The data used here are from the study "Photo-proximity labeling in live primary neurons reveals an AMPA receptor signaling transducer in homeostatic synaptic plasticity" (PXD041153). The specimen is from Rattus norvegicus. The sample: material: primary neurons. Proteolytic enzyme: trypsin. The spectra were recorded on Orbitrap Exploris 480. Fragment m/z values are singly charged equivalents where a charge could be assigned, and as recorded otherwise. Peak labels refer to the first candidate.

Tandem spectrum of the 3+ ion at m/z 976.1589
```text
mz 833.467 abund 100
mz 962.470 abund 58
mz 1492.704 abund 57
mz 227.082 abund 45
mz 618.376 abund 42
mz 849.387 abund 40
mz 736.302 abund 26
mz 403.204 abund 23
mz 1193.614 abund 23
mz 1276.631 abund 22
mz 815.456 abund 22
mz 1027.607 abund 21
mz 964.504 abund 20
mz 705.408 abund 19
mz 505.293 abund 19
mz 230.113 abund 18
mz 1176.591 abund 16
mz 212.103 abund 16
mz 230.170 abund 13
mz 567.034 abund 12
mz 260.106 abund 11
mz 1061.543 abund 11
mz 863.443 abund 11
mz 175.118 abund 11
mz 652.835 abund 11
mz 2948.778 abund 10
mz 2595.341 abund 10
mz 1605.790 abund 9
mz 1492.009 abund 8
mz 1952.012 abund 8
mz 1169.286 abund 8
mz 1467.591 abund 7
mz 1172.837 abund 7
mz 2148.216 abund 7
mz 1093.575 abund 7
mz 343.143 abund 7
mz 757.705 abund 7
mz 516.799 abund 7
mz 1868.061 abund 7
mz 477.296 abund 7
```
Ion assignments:
175.118  y1
403.204  y3
736.302  y6
849.387  y7
962.470  y8
1061.543  y9
1276.631  y11
1492.704  y13
1605.790  y14
505.293  b2
618.376  b3
705.408  b4
833.467  b5
964.504  b6
1193.614  b8
815.456  b5-H2O
1176.591  b8-NH3
477.296  a2
212.103  internal QT-H2O
230.113  internal QT
260.106  internal QM
Putative peptide: [TMTpro]-AELSQMQTQISETNVILSMDNNR (99%)
Modifications: a TMTpro tag on the N-terminus
Molecular formula: C114[13C]7H205N33[15N]2O44S2
Calculated mass: 2925.4497 Da
Precursor mass error: +1.8 ppm
Explained intensity: 73%
Backbone bonds with an ion: 15 of 22
Taxon: Homo sapiens
Precursor neutral mass: 2925.455 Da